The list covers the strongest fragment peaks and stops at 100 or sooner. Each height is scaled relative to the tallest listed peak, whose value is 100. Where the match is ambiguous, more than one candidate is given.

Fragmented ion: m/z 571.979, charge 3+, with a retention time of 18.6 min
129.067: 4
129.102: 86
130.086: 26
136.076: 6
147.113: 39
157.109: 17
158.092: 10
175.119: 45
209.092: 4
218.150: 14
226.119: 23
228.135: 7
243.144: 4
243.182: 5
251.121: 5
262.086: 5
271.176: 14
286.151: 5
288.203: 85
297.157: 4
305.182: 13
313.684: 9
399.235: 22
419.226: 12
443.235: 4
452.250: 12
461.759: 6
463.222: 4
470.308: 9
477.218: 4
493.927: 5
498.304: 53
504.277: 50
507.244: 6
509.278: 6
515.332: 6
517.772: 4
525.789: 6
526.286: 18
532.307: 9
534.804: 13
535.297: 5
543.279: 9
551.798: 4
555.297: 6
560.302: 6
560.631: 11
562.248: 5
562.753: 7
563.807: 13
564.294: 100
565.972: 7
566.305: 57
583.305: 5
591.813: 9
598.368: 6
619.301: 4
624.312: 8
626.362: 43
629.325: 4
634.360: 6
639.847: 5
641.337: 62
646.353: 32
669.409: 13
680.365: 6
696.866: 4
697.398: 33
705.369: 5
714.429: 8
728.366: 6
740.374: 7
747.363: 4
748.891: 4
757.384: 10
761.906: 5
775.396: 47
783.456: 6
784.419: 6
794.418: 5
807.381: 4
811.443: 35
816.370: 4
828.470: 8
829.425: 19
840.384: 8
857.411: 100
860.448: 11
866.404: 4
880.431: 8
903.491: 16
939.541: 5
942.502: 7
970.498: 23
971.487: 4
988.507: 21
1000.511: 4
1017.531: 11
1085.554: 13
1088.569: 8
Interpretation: RELVQANKENLNSAK (0.99)
Chemical formula: C71H124N24O25
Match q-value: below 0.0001
Species: Dicentrarchus labrax
Stretches of unproven order: R1-E2
Annotated peaks: y1 147.113; y2 218.150; y3 305.182; y4 419.226; y5 532.307; y6 646.353; y7 775.396; y8 903.491; y8^2 452.250; y9 1017.531; y10 1088.569; b2 286.151; b3 399.235; b4 498.304; b5 626.362; b5^2 313.684; b6 697.398; b7 811.443; b8 939.541; b10^2 591.813; b13^2 748.891; b14^2 784.419; y1-H2O 129.102; y1-NH3 130.086; y6-NH3 629.325; y7-H2O 757.384; y9-NH3 1000.511; b6-NH3 680.365; b7-NH3 794.418; b8-NH3^2 461.759; b9-H2O^2 525.789; b9-NH3^2 526.286; b10-NH3^2 583.305; b11-NH3^2 639.847; b12-NH3^2 696.866; b13-NH3^2 740.374; a4 470.308; a5 598.368; a6 669.409; parent-H2O^3 565.972; parent-NH3^3 566.305; internal VQ 228.135; internal NK 243.144
Apparently also in the isolation window: RQLQDSELR (2+), giving y1 175.119; y2 288.203; y4 504.277; y5 619.301; b5 641.337; b6 728.366; y6 747.363; b7 857.411; y7 860.448; b8 970.498; y8 988.507

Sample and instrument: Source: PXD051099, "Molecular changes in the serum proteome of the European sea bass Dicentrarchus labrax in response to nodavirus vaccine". Sample organism: Dicentrarchus labrax. Conditions of this sample: material: blood serum. Proteolytic enzyme: trypsin. Instrument of acquisition: Orbitrap Exploris 480.